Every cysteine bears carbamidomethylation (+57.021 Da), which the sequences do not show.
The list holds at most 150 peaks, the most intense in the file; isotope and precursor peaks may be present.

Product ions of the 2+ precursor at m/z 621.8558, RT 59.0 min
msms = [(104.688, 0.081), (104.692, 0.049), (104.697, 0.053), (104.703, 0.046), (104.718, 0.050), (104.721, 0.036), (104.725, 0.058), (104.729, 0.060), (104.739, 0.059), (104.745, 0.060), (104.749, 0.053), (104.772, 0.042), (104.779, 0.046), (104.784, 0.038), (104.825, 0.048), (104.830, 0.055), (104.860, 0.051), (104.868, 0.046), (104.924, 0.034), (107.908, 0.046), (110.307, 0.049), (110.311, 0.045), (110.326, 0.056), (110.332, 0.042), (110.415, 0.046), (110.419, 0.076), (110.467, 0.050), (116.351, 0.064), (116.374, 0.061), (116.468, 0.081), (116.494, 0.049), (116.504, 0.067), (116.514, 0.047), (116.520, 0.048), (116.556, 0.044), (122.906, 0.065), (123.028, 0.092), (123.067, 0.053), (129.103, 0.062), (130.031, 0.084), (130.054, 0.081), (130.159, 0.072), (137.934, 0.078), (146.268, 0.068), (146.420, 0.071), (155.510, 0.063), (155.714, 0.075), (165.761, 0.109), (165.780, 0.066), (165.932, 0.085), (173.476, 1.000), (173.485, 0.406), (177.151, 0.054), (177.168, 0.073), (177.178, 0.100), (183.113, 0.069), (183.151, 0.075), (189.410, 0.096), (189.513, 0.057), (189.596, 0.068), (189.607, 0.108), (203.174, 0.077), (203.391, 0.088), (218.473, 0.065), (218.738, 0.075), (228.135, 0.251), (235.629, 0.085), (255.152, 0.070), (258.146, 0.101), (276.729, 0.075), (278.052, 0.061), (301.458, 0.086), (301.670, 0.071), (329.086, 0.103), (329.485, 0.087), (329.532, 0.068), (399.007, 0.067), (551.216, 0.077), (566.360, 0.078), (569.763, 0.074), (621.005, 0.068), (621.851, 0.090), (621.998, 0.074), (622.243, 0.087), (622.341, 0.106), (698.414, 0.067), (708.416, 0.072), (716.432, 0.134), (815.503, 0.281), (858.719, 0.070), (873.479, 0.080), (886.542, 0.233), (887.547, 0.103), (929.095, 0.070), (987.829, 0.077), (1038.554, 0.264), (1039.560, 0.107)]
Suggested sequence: LNEAVQSLLQK
P(correct): 0.90
Close rivals: -
Calculated monoisotopic mass: 1241.6980 Da
Explained intensity: 14%
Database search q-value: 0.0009
Protein: Glutamine synthetase, type III (glnN, Q72CM5)
Measured neutral mass: 1241.697 Da
Order not fixed by the main ion series: L1-N2, Q6-K11
Explained peaks: 716.43 [y6], 815.50 [y7], 886.54 [y8], 228.14 [b2], 129.10 [y1-H2O], 258.15 [y2-NH3], 698.41 [y6-H2O], 887.55 [y8 iso1]

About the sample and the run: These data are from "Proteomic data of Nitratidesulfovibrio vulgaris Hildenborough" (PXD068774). Origin (species): Nitratidesulfovibrio vulgaris str. Hildenborough. Recorded for this sample: strain: Hildenborough DSM 644; material: whole cell pellet; treatment: no sulfamethoxazole; dose: 0 µM; medium: hydrogen, acetate, sulfate; time: day 31, late stationary phase; extract: tryptic digest of crude extract. Digestion: trypsin. Instrument: Orbitrap Fusion, HCD.